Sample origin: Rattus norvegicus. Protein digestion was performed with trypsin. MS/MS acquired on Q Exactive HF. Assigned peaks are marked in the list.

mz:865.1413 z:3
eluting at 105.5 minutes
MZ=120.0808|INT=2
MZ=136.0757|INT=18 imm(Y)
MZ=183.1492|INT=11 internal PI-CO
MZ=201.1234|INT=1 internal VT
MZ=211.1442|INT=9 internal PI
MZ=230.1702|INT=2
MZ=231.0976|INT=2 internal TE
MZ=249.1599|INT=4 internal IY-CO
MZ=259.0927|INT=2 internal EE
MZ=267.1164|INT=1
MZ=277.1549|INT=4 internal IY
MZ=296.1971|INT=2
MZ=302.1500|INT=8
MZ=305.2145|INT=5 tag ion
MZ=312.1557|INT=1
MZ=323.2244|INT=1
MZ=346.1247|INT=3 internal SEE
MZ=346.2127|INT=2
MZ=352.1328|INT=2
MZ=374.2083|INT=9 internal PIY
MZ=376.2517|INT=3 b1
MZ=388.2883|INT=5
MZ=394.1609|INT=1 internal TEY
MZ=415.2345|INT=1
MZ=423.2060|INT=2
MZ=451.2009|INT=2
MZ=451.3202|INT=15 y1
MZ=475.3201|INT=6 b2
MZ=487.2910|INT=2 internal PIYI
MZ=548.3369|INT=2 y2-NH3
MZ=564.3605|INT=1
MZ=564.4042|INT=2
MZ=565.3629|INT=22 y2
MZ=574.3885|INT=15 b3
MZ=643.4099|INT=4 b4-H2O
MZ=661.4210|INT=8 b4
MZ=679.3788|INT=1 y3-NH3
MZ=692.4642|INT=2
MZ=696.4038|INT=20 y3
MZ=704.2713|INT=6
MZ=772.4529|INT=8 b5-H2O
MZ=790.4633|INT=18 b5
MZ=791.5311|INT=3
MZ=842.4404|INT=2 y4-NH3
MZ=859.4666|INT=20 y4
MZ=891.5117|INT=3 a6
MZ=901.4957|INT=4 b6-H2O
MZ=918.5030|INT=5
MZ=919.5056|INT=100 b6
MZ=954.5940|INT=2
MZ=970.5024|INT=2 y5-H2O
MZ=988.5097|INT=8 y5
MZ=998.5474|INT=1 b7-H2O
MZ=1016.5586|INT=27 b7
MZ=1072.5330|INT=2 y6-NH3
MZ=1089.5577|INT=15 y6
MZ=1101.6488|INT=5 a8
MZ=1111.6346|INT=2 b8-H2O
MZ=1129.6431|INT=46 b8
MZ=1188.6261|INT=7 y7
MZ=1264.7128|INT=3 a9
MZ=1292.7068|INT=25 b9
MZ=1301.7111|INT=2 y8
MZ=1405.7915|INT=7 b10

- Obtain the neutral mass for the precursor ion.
  The m/z less the proton mass (1.00728), all multiplied by 3, is 2592.402 Da.

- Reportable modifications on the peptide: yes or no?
  Yes; a TMTpro tag on the N-terminus and a TMTpro tag on K17.

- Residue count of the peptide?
  The peptide has 17 residues.

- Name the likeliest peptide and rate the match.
  1. (+304.21)-AVVSEEPIYIVTEYMNK(+304.21) | 0.99

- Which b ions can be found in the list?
  b1, b2, b3, b4, b5, b6, b7, b8, b9 and b10.

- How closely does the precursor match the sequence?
  Taking 865.1408 as the calculated m/z, the error equals +0.6 ppm.

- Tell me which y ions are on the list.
  y1, y2, y3, y4, y5, y6, y7 and y8.